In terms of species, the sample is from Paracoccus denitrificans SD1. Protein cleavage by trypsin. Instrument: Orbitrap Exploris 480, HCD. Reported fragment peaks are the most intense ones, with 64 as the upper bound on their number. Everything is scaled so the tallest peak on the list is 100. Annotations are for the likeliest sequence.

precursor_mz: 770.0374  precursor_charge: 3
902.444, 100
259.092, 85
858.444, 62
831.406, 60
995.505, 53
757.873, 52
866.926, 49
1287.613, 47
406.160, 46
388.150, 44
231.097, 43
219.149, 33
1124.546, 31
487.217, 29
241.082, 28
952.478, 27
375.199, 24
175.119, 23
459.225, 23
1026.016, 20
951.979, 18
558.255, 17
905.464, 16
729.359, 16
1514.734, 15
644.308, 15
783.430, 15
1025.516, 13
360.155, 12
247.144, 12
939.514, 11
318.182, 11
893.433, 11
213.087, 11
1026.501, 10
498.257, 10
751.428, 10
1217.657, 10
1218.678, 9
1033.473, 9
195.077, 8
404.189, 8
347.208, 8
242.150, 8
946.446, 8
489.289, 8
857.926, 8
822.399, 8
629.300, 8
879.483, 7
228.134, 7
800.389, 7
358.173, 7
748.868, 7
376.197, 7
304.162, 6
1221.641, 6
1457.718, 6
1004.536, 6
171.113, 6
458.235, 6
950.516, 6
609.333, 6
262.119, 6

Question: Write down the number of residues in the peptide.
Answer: Length: 20 residues.

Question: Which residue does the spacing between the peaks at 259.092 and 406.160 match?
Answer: The interval measures 147.068 and matches phenylalanine (F), residue mass 147.068.

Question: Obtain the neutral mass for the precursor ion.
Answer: Using (m/z − 1.00728) × 3, the mass is 2307.090 Da.

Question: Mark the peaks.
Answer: 175.119 = y1 +R; 304.162 = y2 +E; 375.199 = y3 +A; 858.444 = y7; 995.505 = y8 +H; 498.257 = y8^2; 1124.546 = y9 +E; 1287.613 = y10 +Y; 644.308 = y10^2; 1457.718 = y12 +GI; 729.359 = y12^2; 1514.734 = y13 +G; 757.873 = y13^2; 831.406 = y14^2 +F; 866.926 = y15^2 +A; 902.444 = y16^2 +A; 951.979 = y17^2 +V; 1025.516 = y18^2 +F; 259.092 = b2 +EE; 406.160 = b3 +F; 358.173 = y3-NH3; 748.868 = y13-H2O^2; 822.399 = y14-H2O^2; 857.926 = y15-H2O^2; 893.433 = y16-H2O^2; 241.082 = b2-H2O; 388.150 = b3-H2O; 487.217 = b4-H2O; 558.255 = b5-H2O; 231.097 = a2; 171.113 = VA internal; 219.149 = FV-CO internal; 228.134 = GGI internal; 242.150 = VAA internal; 247.144 = FV internal; 262.119 = FGG internal; 318.182 = FVA internal; 952.478 = y17^2 iso1; 1026.016 = y18^2 iso1

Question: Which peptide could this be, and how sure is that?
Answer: EEFVAAFGGIYEHSPWIAER
Confidence: 99%